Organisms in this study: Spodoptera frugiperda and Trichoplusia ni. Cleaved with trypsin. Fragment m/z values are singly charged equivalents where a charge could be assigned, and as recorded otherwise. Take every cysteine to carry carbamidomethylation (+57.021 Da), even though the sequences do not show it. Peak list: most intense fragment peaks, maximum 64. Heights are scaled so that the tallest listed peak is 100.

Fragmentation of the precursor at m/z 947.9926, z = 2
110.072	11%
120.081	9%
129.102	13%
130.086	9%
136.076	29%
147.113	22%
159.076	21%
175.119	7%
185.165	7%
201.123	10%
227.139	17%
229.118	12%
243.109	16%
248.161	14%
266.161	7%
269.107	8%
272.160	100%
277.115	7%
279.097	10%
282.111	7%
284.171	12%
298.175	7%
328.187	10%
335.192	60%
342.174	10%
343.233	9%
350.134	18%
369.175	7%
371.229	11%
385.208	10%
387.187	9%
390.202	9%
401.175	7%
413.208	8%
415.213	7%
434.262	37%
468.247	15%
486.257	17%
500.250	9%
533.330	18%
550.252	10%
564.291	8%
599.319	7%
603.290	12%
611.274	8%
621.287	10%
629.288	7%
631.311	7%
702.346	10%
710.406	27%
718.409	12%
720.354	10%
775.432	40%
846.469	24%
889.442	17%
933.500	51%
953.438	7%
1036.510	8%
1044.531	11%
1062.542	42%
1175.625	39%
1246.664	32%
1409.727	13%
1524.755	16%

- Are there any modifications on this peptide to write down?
  No modifications to list.

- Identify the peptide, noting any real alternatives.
  1. TGLVDYALESAGGQVVSTK - 99%

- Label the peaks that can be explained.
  [(129.102, "y1-H2O+"), (130.086, "y1-NH3+"), (136.076, "Imm-Y"), (147.113, "y1+"), (159.076, "b2+"), (243.109, "internal-GGQ"), (248.161, "y2+"), (272.160, "b3+"), (279.097, "internal-DY"), (328.187, "internal-LVD"), (335.192, "y3+"), (343.233, "a4+"), (350.134, "internal-DYA"), (371.229, "b4+"), (385.208, "internal-GLVD"), (434.262, "y4+"), (468.247, "b5-H2O+"), (486.257, "b5+"), (533.330, "y5+"), (631.311, "b6-H2O+"), (702.346, "b7-H2O+"), (718.409, "y7+"), (720.354, "b7+"), (775.432, "y8+"), (846.469, "y9+"), (933.500, "y10+"), (1044.531, "y11-H2O+"), (1062.542, "y11+"), (1175.625, "y12+"), (1246.664, "y13+"), (1409.727, "y14+"), (1524.755, "y15+")]

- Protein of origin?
  Klaroid protein (LOC118264038, A0A9R0EGD7, Spodoptera frugiperda), residues 609 to 627; the same sequence is also encoded elsewhere (other genes: 1).